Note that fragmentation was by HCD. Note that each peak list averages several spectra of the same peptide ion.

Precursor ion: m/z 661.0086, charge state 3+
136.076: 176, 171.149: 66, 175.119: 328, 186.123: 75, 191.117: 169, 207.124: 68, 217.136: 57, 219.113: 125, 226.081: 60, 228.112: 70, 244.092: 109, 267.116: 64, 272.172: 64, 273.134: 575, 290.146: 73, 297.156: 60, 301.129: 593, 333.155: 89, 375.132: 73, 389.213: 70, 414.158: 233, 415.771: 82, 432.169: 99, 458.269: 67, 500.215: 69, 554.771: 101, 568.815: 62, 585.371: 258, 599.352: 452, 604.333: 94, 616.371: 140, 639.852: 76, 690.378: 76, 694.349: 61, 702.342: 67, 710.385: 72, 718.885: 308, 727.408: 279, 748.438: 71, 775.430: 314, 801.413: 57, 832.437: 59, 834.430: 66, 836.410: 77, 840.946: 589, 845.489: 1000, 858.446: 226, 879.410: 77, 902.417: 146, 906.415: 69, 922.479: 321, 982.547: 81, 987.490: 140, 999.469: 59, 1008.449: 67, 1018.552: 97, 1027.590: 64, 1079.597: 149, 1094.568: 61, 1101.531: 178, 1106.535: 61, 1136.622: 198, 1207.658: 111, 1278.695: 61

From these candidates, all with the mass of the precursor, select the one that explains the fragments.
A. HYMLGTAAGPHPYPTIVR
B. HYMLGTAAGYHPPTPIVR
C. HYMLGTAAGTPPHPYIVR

Candidate A. A count of matched b and y ions gives 22 for A, 18 for B and 17 for C.

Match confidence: secure, 99%
Matched peaks:
- 136.076: Y immonium
- 175.119: y1
- 273.134: b4^2
- 297.156: int. AAGP
- 301.129: b2
- 414.158: b3-H2O
- 432.169: b3
- 568.815: y10^2
- 585.371: y5
- 604.333: y11^2
- 639.852: y12^2
- 690.378: y13^2
- 718.885: y14^2
- 748.438: y6
- 775.430: y15^2
- 832.437: y16-NH3^2
- 840.946: y16^2
- 845.489: y7
- 902.417: b9
- 922.479: y17^2
- 982.547: y8
- 999.469: b10
- 1079.597: y9
- 1136.622: y10
- 1207.658: y11
- 1278.695: y12